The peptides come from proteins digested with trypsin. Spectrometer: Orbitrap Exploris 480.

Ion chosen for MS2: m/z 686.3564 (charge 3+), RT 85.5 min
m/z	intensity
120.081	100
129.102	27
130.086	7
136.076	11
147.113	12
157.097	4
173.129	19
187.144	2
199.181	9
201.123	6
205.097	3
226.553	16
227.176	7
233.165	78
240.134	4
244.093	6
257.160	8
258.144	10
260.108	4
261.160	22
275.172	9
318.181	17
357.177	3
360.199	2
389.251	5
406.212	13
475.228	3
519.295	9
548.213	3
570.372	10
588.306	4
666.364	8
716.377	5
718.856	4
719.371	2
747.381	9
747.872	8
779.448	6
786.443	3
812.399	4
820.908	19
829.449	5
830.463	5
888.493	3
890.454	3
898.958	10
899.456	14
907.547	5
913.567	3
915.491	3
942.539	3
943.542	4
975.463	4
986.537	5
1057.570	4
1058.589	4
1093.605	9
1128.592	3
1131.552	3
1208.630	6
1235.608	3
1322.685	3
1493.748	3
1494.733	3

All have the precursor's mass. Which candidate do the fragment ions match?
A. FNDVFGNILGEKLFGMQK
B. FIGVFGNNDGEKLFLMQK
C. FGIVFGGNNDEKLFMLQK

Candidate B.

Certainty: near certain, 99%
Peak identities: y1 +K at 147.113 | y2 +Q at 275.172 | y3 +M at 406.212 | y4 +L at 519.295 | y5 +F at 666.364 | y6 +L at 779.448 | y7 +K at 907.547 | y9 +GE at 1093.605 | y10 +D at 1208.630 | y11 +N at 1322.685 | y12²⁺ +N at 718.856 | y13 +G at 1493.748 | y13²⁺ at 747.381 | y14²⁺ +F at 820.908 | y16²⁺ +GV at 898.958 | b2 +FI at 261.160 | b3 +G at 318.181 | y1-H2O at 129.102 | y1-NH3 at 130.086 | y2-H2O at 257.160 | y2-NH3 at 258.144 | y14-NH3²⁺ at 812.399 | a2 at 233.165 | int GV at 157.097 | int FG at 205.097 | int MQ at 260.108 | F immonium at 120.081 | y16²⁺ iso1 at 899.456